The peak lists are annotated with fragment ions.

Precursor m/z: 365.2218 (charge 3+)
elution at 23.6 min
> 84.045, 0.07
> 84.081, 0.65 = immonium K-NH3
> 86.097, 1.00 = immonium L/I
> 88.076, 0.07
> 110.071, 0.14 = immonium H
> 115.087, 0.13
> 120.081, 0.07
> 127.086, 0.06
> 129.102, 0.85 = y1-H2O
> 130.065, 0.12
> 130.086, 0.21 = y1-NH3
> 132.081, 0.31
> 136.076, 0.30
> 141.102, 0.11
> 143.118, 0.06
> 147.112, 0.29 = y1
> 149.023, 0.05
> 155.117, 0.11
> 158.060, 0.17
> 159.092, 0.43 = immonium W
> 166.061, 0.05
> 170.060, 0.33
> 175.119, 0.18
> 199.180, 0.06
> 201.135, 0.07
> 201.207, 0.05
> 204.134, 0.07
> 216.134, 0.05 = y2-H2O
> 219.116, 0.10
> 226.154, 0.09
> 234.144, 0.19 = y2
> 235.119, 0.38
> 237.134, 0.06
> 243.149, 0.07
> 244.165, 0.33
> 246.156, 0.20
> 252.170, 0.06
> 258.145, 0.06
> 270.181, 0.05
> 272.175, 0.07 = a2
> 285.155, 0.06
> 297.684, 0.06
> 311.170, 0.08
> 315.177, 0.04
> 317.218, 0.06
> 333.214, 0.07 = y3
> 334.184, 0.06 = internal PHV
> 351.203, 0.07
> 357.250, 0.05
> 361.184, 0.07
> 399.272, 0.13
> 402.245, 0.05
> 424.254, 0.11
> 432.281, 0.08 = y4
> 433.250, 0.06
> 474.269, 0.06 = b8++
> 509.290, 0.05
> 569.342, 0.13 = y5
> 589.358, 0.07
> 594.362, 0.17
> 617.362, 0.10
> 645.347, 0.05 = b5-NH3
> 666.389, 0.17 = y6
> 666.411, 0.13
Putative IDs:
* WIKPHVVSK: 99%
Modifications: none
Formula: C53H84N14O11
Bond coverage: 6 of 8
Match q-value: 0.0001
Observed mass: 1092.644 Da
Stretches of unproven order: W1-K3

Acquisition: The sample under study is from Schistosoma mansoni. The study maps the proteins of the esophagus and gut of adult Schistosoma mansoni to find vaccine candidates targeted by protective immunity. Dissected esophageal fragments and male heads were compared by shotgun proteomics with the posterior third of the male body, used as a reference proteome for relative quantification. Sample conditions: material: male head; time: adult, 45 days after mouse infection; sex: male. For digestion, trypsin was used.